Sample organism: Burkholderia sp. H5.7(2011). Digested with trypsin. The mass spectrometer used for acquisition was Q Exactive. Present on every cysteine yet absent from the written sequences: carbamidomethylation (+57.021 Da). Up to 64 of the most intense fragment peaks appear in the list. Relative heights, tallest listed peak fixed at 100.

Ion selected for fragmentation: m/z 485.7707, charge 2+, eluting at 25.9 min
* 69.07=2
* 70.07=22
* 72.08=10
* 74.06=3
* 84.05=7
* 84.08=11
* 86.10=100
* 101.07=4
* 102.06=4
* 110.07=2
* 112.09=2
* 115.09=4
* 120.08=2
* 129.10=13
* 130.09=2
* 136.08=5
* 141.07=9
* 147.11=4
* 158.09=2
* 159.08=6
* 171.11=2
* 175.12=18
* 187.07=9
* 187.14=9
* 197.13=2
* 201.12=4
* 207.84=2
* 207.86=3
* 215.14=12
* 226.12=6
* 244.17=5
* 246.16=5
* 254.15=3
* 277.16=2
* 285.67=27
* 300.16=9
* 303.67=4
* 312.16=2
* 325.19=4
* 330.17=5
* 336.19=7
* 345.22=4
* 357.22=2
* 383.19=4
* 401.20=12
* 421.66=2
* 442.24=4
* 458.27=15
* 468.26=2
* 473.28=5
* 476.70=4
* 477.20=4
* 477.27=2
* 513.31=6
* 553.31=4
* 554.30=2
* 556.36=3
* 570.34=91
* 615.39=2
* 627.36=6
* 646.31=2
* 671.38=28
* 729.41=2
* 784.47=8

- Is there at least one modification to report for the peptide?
  Negative.

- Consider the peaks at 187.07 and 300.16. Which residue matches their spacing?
  Delta = 113.09; match: leucine or isoleucine (L/I) (residue mass 113.08).

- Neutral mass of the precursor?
  M = (m/z − 1.00728) × 2 = 969.527 Da.

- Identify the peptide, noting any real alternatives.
  ADITPQVAR [secure, 99%]

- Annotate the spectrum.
  imm(L/I) (86.10); y(5) (570.34); y(6) (671.38); y(5)^2 (285.67); imm(P) (70.07); y(1) (175.12); int IT (215.14); b(4) (401.20); imm(V) (72.08); b(2) (187.07); int IT-CO (187.14); b(3) (300.16); y(7) (784.47); imm(Q-NH3) (84.05); y(6)^2 (336.19); int PQ (226.12); a(2) (159.08); y(4) (473.28); int DIT (330.17); y(2) (246.16); b(4)-H2O (383.19); y(5)-NH3 (553.31); imm(Q) (101.07); int PQV (325.19); y(3) (345.22); imm(T) (74.06); int VA (171.11); imm(R-NH3) (112.09); y(5)-NH3^2 (277.16); y(1)-NH3 (158.09); int DIT-H2O (312.16); int IT-H2O (197.13)